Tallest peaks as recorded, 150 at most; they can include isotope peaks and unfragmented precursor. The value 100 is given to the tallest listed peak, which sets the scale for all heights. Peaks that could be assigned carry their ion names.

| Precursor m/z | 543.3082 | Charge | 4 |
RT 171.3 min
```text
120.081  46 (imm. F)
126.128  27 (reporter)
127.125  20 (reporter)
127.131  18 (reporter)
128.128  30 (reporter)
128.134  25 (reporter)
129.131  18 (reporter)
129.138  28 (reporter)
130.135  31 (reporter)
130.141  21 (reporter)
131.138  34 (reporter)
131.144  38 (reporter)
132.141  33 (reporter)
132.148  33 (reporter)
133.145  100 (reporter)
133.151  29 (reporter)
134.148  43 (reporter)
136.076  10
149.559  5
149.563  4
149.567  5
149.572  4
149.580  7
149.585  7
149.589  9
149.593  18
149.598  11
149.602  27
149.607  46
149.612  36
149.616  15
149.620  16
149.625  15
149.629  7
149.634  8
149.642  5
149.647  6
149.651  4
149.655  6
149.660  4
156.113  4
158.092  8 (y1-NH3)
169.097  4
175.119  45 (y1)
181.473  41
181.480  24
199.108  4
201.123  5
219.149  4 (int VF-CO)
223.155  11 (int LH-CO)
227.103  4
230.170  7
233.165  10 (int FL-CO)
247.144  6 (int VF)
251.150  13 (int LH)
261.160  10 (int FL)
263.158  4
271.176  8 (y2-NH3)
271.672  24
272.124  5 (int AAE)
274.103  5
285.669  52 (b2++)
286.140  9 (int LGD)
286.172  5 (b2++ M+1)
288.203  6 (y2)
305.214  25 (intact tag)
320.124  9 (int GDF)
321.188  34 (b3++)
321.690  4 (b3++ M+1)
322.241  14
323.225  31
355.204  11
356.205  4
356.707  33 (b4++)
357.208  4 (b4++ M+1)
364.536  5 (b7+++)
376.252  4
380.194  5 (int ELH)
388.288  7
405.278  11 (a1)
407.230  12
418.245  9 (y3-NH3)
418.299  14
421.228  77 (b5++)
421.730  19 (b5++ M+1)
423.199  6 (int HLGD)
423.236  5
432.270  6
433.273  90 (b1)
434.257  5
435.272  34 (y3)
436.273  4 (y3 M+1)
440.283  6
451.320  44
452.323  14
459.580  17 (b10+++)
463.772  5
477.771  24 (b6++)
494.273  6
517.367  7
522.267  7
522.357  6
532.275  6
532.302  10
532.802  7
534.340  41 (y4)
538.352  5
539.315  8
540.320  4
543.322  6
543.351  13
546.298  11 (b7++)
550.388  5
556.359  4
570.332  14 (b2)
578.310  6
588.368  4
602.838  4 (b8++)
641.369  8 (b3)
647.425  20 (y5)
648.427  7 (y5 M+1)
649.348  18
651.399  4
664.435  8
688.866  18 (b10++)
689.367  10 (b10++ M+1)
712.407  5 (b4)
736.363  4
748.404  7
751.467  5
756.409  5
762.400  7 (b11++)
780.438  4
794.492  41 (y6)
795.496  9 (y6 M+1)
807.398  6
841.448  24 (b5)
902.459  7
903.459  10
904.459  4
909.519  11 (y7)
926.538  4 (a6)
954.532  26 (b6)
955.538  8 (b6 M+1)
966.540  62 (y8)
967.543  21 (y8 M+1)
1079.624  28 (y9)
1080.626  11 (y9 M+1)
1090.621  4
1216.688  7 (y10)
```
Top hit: (tmtpro)-QHAAELHLGDFLVFLR
Confidence: 0.99
Not ruled out: none close
Modified residues: a TMTpro tag on the N-terminus
Formula: C95[13C]7H157N25[15N]2O25
Matched intensity: 67%
Bond coverage: 15 of 15

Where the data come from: The study covers Homo sapiens and Mus musculus. Conditions of this sample: run type: fraction series; material: hippocampus; tmt channels: wild type and Crbn knockout mice (4 each); fraction: 10. Enzyme used for proteolysis: trypsin. MS/MS on Orbitrap Eclipse, fragmentation by HCD.